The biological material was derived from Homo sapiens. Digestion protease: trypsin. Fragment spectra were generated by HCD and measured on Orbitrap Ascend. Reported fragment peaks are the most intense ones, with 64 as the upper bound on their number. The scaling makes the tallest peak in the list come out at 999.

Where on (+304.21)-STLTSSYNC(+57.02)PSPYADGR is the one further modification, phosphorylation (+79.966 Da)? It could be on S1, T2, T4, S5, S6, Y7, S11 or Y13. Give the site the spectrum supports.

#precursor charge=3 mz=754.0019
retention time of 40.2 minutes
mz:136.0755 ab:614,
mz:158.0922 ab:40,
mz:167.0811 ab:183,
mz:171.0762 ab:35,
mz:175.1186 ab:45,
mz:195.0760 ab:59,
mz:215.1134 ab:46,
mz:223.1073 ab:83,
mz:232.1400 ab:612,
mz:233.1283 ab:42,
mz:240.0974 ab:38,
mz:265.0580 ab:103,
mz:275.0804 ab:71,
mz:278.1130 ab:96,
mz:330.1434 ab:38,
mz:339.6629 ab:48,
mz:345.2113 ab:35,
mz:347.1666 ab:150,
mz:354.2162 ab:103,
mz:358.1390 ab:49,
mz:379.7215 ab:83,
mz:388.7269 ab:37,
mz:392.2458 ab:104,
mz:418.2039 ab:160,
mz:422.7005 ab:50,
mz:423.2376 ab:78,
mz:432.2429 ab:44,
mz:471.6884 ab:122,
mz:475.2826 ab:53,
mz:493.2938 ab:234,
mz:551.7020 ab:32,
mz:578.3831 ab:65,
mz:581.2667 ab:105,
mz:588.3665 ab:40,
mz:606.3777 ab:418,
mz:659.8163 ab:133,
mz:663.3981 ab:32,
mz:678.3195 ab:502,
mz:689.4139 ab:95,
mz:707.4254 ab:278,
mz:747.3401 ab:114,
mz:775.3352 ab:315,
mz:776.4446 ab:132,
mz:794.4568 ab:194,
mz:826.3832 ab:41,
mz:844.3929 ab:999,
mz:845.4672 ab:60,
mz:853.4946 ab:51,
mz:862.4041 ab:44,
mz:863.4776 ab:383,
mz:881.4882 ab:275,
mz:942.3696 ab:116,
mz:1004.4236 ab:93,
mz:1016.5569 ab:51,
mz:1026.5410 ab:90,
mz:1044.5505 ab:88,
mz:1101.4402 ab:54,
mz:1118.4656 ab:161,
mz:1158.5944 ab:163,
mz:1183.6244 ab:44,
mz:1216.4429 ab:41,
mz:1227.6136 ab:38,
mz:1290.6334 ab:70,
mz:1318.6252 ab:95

The modification is placed on S11, which gives (+304.21)-STLTSSYNC(+57.02)PS(+79.97)PYADGR. It is S11, and not Y13, that fits y6^2 at 339.6629, y5 at 581.2667 and y6 at 678.3195. Supporting ion data: y8^2 at 471.6884, y8 at 942.3696 and b8 at 1158.5944. Fit: S11, not Y7. y8^2 at 471.6884, b6 at 881.4882 and b8 at 1158.5944: consistent with S11, not with S6.

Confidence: 99%
Annotation: 136.0755 is imm(Y) | 158.0922 is y1-17 | 175.1186 is y1 | 215.1134 is y2-17 | 232.1400 is y2 | 265.0580 is int. PS(+79.97) | 275.0804 is int. NC(+57.02) | 278.1130 is int. YN | 330.1434 is y3-17 | 339.6629 is y6^2 | 347.1666 is y3 | 392.2458 is b1 | 418.2039 is y4 | 422.7005 is y8-98^2 | 471.6884 is y8^2 | 475.2826 is b2-18 | 493.2938 is b2 | 551.7020 is y9^2 | 578.3831 is a3 | 581.2667 is y5 | 588.3665 is b3-18 | 606.3777 is b3 | 678.3195 is y6 | 689.4139 is b4-18 | 707.4254 is b4 | 747.3401 is y7-98 | 776.4446 is b5-18 | 794.4568 is b5 | 844.3929 is y8-98 | 853.4946 is a6 | 863.4776 is b6-18 | 881.4882 is b6 | 942.3696 is y8 | 1004.4236 is y9-98 | 1016.5569 is a7 | 1026.5410 is b7-18 | 1044.5505 is b7 | 1118.4656 is y10-98 | 1158.5944 is b8 | 1216.4429 is y10 | 1290.6334 is a9 | 1318.6252 is b9